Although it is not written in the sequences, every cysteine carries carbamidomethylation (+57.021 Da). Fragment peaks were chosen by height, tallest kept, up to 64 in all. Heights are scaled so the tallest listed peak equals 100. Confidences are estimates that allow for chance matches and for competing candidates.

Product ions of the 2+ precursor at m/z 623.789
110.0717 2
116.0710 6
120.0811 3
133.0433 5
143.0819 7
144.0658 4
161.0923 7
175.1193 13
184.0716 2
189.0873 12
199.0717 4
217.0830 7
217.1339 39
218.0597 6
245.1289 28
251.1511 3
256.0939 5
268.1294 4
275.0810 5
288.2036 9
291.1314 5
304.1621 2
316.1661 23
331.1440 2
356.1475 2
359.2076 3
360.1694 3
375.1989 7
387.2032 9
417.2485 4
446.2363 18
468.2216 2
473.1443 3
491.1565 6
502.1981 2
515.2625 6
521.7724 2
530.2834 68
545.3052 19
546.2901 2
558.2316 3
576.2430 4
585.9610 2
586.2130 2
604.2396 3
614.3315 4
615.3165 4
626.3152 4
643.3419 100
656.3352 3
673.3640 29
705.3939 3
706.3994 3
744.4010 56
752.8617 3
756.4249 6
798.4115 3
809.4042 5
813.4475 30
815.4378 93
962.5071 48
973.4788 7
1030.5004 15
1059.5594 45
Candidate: DTGCGIPEEIR (possible) / DTGCGIPEELR (possible)
I/L variants: identical fragment masses.
Observed mass: 1245.563 Da
Explained peaks, assuming the first: 175.1193 -> y1, 288.2036 -> y2, 417.2485 -> y3, 546.2901 -> y4, 643.3419 -> y5, 756.4249 -> y6, 813.4475 -> y7, 973.4788 -> y8, 1030.5004 -> y9, 217.0830 -> b2, 491.1565 -> b5, 604.2396 -> b6, 626.3152 -> y5-17, 199.0717 -> b2-18, 256.0939 -> b3-18, 473.1443 -> b5-18, 189.0873 -> a2, 576.2430 -> a6, 275.0810 -> int(GCG), 331.1440 -> int(CGI), 356.1475 -> int(PEE), 133.0433 -> C(cam) immonium
Probable second peptide in the scan: STPFAAQVAAER (2+), giving 304.1621 -> y2, 375.1989 -> y3, 446.2363 -> y4, 545.3052 -> y5, 673.3640 -> y6, 744.4010 -> y7, 815.4378 -> y8, 962.5071 -> y9, 1059.5594 -> y10

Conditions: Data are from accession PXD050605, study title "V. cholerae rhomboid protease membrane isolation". Derived from Vibrio cholerae O1 biovar El Tor str. N16961. The sample: strain: N16961; material: membrane fraction; fraction: gel band 10. Digestion: trypsin. Instrument of acquisition: Orbitrap Fusion Lumos.